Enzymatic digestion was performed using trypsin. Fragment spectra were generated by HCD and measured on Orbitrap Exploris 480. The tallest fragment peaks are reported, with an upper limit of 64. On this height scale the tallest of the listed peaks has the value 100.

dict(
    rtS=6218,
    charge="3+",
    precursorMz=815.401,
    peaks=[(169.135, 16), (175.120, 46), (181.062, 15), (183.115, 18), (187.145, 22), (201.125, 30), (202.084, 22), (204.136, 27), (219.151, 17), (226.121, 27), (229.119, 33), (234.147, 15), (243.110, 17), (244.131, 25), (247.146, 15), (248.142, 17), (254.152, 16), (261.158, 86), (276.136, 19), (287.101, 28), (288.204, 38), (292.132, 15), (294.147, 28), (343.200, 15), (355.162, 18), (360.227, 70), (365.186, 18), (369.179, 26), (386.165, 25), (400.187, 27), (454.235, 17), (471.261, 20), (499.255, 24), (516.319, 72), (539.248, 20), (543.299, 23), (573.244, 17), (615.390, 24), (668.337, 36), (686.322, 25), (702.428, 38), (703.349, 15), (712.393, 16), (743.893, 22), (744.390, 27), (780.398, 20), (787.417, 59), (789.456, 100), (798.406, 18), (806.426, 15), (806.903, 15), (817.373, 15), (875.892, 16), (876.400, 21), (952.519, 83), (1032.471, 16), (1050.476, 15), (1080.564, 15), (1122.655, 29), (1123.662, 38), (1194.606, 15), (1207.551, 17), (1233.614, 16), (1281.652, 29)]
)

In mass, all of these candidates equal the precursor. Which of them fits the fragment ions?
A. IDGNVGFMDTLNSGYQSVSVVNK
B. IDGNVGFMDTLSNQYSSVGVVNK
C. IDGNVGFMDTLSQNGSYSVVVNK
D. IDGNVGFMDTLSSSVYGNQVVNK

Answer: B, IDGNVGFMDTLSNQYSSVGVVNK. Matching the b and y ions to the spectrum gives 9 for A, 15 for B, 10 for C and 9 for D.

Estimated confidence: 0.99
Peaks accounted for: y8 789.46, y2 261.16, y9 952.52, y5 516.32, y3 360.23, y7 702.43, b2 229.12, a2 201.13, y12 1281.65, internal DGN 287.10, b4 400.19, y2-17 244.13, b7-17 686.32, y6 615.39, b5 499.26, internal SN 202.08, b6-17 539.25, a5 471.26, internal NQ 243.11, b10-18 1032.47, y3-17 343.20, b7 703.35, y10 1080.56, y11 1194.61, internal QY 292.13, b10 1050.48, b8-17 817.37